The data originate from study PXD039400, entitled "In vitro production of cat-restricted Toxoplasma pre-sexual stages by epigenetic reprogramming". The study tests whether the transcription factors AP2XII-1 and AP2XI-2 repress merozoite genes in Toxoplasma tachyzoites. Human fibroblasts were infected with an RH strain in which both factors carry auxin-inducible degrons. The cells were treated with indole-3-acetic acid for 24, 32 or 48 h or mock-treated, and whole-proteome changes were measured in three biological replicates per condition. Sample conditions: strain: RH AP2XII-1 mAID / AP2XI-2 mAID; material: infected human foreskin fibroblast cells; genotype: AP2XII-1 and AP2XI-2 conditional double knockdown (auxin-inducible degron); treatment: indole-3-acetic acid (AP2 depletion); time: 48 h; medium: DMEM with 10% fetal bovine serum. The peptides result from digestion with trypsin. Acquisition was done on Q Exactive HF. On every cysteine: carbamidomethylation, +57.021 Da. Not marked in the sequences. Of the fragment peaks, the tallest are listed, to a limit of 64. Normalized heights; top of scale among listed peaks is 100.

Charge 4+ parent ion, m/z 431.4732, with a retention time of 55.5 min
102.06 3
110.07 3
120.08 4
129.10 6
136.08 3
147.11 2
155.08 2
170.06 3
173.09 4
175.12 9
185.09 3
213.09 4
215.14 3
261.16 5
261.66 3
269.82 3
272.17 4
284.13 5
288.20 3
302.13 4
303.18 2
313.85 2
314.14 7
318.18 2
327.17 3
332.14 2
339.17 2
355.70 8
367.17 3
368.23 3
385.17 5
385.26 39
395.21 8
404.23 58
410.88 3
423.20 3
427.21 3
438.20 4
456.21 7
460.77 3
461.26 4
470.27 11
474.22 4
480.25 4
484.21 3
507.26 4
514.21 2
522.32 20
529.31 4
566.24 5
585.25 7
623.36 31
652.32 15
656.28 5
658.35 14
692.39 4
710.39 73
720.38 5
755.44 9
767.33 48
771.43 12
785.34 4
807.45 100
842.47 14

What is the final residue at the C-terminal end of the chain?
Arginine (R)

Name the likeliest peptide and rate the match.
ATETAEAELPSTHPIR
Match confidence: high
Also possible: none in contention

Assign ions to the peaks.
102.06 Imm-E
110.07 Imm-H
155.08 b2-H2O
173.09 b2
175.12 y1
185.09 int(PS)
261.66 y4++
269.82 y7+++
284.13 b3-H2O
288.20 y2
302.13 b3
303.18 y5-H2O++
332.14 int(TET)
355.70 y6++
368.23 y3-NH3
385.17 b4-H2O
385.26 y3
404.23 y7++
427.21 precursor-NH3++++
456.21 b5-H2O
460.77 y8++
474.22 b5
522.32 y4
585.25 b6-H2O
623.36 y5
656.28 b7-H2O
692.39 y6-H2O
710.39 y6
785.34 b8-H2O
807.45 y7

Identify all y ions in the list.
y1, y2, y3, y4, y5, y6, y7 and y8.

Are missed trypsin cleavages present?
No missed sites.